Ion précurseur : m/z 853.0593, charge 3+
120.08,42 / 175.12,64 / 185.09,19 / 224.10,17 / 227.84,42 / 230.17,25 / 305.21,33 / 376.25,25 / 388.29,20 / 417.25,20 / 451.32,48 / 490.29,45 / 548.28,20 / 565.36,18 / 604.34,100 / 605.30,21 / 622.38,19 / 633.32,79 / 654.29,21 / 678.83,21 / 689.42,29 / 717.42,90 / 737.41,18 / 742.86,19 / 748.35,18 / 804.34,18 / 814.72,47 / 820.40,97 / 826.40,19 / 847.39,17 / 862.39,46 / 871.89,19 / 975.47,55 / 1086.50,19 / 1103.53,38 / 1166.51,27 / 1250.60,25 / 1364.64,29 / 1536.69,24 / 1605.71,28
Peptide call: (tmtpro)-ANNLHS(ph)GDNFQLNDSEIER (high)
Error: -0.2 ppm
Share of listed intensity explained: 76%
Bonds covered: 14 of 18
Source protein: Oxysterol-binding protein-related protein 8 (OSBPL8, Q9BZF1)
Protein positions: 300-318
Protein's organism: Homo sapiens
Residues whose order the peaks leave open: H5-S6, G7-D8, S15-E16, I17-E18
Matched peaks: 120.08 [imm(F)] | 175.12 [y1] | 305.21 [cleaved tag] | 376.25 [b1] | 417.25 [y3] | 490.29 [b2] | 548.28 [b8-H3PO4 2+] | 604.34 [b3] | 605.30 [b9-H3PO4 2+] | 633.32 [y5] | 654.29 [b9 2+] | 678.83 [b10-H3PO4 2+] | 689.42 [a4] | 717.42 [b4] | 742.86 [b11-H3PO4 2+] | 748.35 [y6] | 820.40 [prec-H3PO4 3+] | 847.39 [prec-NH3 3+] | 862.39 [y7] | 871.89 [y15-H3PO4 2+] | 975.47 [y8] | 1086.50 [y9-NH3] | 1103.53 [y9] | 1250.60 [y10] | 1364.64 [y11] | 1536.69 [y13] | 1605.71 [y14-H3PO4]

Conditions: Sample from Homo sapiens. Sample details: method: TMTpro 18-plex, Orbitrap HCD MS2. The protein sample was treated with trypsin for digestion. Fragment ions were generated by HCD.